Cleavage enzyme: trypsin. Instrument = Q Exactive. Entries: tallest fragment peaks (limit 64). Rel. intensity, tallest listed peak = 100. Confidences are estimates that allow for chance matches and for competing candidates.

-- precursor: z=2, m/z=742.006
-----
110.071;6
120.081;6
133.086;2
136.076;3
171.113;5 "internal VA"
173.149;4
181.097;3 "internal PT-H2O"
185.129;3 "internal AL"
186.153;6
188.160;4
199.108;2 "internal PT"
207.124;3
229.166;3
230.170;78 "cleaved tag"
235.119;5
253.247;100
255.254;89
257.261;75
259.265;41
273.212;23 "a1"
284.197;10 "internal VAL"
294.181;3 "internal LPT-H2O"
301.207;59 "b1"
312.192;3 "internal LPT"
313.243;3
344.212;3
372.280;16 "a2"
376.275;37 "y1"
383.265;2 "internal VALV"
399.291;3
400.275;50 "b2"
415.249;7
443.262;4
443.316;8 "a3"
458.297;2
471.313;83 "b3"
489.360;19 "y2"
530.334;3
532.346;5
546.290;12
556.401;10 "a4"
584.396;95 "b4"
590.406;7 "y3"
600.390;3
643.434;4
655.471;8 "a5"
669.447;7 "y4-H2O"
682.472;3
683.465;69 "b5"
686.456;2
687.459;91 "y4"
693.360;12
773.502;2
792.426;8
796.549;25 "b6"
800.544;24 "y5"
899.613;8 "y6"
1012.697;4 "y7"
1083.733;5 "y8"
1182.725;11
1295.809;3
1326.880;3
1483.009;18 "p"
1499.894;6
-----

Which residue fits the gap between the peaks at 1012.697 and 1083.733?
The gap equals 71.036 and corresponds to alanine (A), which has a residue mass of 71.037.

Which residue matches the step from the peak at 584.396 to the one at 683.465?
Between the peaks lies a gap of 99.069, matching valine (V), for which the residue mass is 99.068.

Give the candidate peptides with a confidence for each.
(+229.16)-AVALVLPTLK(+229.16) (prob. 99%)

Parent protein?
Glyceraldehyde-3-phosphate dehydrogenase A, chloroplastic (GAPA, P12858, Pisum sativum), residues 285 to 294; the same sequence is also encoded elsewhere (other genes: 1).

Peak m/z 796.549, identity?
Peak at m/z 796.549, assigned b6: the first 6 residues (AVALVL), charge 1+.

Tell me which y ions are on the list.
y1, y2, y3, y4, y5, y6, y7 and y8.

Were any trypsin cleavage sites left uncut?
No.